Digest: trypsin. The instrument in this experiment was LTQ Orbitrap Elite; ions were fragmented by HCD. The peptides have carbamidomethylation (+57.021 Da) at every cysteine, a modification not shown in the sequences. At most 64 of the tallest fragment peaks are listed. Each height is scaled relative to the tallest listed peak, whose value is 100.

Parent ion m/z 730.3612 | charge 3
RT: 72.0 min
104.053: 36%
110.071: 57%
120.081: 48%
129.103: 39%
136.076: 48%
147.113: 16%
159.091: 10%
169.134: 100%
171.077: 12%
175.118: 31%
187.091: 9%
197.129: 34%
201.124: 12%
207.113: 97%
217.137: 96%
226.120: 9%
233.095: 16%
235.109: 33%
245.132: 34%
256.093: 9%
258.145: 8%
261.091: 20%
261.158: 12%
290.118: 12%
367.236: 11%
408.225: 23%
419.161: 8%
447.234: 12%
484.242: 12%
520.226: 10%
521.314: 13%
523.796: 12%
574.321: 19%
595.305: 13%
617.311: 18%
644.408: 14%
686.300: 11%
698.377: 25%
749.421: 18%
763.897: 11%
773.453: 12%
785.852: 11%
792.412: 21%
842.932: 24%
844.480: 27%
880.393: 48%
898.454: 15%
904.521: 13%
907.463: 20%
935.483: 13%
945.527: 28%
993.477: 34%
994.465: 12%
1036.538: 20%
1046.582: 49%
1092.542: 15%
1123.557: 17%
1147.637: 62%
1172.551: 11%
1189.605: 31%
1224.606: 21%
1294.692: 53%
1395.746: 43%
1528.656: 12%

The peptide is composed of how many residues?
19 residues long.

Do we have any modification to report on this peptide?
No, there is none to report.

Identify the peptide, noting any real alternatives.
IMMETGMTFTTTAEKEIVR
Confidence: secure, 99%

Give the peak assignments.
y1 +R 175.118 | y5 644.408 | y6 +E 773.453 | y7 +A 844.480 | y8 +T 945.527 | y9 +T 1046.582 | y9^2 523.796 | y10 +T 1147.637 | y10^2 574.321 | y11 +F 1294.692 | y12 +T 1395.746 | y12^2 698.377 | y13^2 +M 763.897 | y14^2 +G 792.412 | y15^2 +T 842.932 | y16^2 +E 907.463 | b2 +IM 245.132 | y16-H2O^2 898.454 | a2 217.137 | internal MT 233.095 | internal EK 258.145 | internal ME 261.091 | internal TGM 290.118 | internal METG 419.161 | imm. M 104.053 | imm. F 120.081

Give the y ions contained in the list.
y1, y5, y6, y7, y8, y9, y10, y11, y12, y13, y14, y15 and y16.

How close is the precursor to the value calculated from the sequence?
Using the theoretical m/z of 730.3599, one obtains an error of +1.8 ppm.

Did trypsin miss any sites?
1 missed, following K15.